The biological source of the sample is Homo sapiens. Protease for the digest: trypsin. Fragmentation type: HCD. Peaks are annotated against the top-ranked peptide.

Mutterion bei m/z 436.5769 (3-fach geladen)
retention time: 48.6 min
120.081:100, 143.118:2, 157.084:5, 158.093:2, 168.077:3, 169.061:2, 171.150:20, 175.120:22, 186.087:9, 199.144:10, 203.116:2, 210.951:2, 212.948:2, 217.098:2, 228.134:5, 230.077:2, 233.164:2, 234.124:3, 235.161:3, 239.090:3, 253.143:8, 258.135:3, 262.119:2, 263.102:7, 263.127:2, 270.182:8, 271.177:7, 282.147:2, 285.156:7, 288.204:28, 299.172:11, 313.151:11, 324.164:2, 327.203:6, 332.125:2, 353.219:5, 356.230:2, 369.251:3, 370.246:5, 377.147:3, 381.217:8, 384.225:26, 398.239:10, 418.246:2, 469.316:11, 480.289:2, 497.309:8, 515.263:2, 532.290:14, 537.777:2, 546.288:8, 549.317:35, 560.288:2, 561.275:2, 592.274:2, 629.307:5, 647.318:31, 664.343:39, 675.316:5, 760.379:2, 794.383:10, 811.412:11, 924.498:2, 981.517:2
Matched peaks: 175.120 [y1+ +R]; 288.204 [y2+ +L]; 549.317 [y4+ +NF]; 664.343 [y5+ +D]; 811.412 [y6+ +F]; 924.498 [y7+ +L]; 981.517 [y8+ +G]; 199.144 [b2+ +VV]; 327.203 [b3+ +Q]; 384.225 [b4+ +G]; 497.309 [b5+ +L]; 158.093 [y1-NH3+]; 271.177 [y2-NH3+]; 418.246 [y3-NH3+]; 532.290 [y4-NH3+]; 647.318 [y5-NH3+]; 324.164 [y5-NH3++]; 794.383 [y6-NH3+]; 546.288 [y9-H2O++]; 171.150 [a2+]; 356.230 [a4+]; 469.316 [a5+]; 186.087 [int(QG)]; 228.134 [int(VQ)]; 230.077 [int(DN)]; 234.124 [int(NF-CO)]; 262.119 [int(NF)]; 263.102 [int(FD)]; 285.156 [int(VQG)]; 299.172 [int(QGL)]; 377.147 [int(FDN)]; 398.239 [int(VQGL)]; 120.081 [Imm-F]
Best hit: VVQGLFDNFLR
Posterior probability: 99%
Formula: C61H94N16O16 | Monoisotopic mass: 1306.7034 Da | Precursor error: +4.2 ppm | Explained intensity: 81% | Protein match: Chromosome transmission fidelity protein 18 homolog (CHTF18, Q8WVB6) | Position in protein: 648-658 | Taxon: Homo sapiens | Stretches of unproven order: N8-F9